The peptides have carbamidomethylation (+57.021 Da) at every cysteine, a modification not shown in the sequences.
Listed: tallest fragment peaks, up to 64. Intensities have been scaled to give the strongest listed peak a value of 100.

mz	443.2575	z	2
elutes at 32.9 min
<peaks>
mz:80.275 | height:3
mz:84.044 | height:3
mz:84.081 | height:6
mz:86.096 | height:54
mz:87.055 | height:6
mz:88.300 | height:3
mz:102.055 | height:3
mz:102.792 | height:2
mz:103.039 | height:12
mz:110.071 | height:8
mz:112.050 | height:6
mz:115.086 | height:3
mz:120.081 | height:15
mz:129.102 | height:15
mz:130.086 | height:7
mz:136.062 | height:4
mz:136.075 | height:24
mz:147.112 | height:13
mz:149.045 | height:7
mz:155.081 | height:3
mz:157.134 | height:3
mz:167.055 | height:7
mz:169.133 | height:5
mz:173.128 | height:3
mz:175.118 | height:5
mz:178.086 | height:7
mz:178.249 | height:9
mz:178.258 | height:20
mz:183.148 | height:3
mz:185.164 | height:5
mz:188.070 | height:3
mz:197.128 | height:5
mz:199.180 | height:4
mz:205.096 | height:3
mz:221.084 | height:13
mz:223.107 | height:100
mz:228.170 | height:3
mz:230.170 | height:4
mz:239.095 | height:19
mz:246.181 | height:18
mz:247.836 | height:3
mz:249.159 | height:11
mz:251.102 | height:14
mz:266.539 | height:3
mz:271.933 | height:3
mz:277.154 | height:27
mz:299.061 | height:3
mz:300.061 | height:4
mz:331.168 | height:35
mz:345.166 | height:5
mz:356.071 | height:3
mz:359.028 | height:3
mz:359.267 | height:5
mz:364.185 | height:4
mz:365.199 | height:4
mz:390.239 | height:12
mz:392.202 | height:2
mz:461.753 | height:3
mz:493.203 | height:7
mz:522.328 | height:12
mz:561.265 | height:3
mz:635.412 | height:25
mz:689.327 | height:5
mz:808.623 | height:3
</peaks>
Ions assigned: y1 = 147.11, y2 = 246.18, y3 = 359.27, y4 = 522.33, y5 = 635.41, b2 = 251.10, b3 = 364.19, y1-H2O = 129.10, y1-NH3 = 130.09, y2-H2O = 228.17, a2 = 223.11, internal YL-CO = 249.16, internal YL = 277.15, internal LYL = 390.24, K-NH3 immonium = 84.08, L/I immonium = 86.10, Y immonium = 136.08
Suggested sequence: SYLYLVK (very high, 98%)
Modifications: none
Share of listed intensity explained: 55%
Backbone bonds with an ion: 5 of 6
From protein: Unconventional myosin-Ic (MYO1C, O00159)
Species: Homo sapiens
Residues the ladder does not order: S1-Y2

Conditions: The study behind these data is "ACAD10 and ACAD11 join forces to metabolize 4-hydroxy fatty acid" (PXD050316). The specimen is from Homo sapiens. Sample conditions: material: cell lysate affinity pull-down; extract: anti-HA pull-down. Proteolysis: trypsin. Acquired on Orbitrap Fusion Lumos with HCD.